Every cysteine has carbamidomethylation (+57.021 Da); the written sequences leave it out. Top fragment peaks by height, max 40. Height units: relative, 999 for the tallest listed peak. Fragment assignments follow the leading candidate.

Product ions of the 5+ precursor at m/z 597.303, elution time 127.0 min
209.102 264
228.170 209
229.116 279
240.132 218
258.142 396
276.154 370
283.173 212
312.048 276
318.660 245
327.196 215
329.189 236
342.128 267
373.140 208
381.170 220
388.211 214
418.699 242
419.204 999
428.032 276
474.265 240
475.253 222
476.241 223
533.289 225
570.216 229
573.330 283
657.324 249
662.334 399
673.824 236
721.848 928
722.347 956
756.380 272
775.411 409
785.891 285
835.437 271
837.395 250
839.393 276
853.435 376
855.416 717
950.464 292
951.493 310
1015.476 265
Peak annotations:
- y2 +EK, 276.154
- y4 +KE, 533.289
- y5 +E, 662.334
- y6 +L, 775.411
- y6^2+, 388.211
- y13^2+, 721.848
- y14^2+ +K, 785.891
- y15^2+ +V, 835.437
- y17^2+ +ET, 950.464
- b9, 855.416
- b13^2+, 657.324
- y2-H2O, 258.142
- b9-H2O, 837.395
- b9-H2O^2+, 419.204
- int VK, 228.170
- int VE, 229.116
- int KPG, 283.173
- y13^2+ iso1, 722.347
Best candidate: TPGVGKEDAVEETVKPGPEEGTLEKEEK (90%)
Share of listed intensity explained: 58%
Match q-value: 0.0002
Neutral mass: 2981.479 Da
Residues whose order the peaks leave open: T1-A9, V10-E11, E12-T13, P16-T22, K25-E26, E27-K28

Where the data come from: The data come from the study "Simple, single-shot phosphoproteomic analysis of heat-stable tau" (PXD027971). The study covers Macaca mulatta and Rattus norvegicus. Experimental condition: material: dorsolateral prefrontal cortex; time: 15.5 years of age; age group: young; extract: heat-stable fraction, TiO2 phosphopeptide enrichment. Cleaved with trypsin. The mass spectrometer was Q Exactive.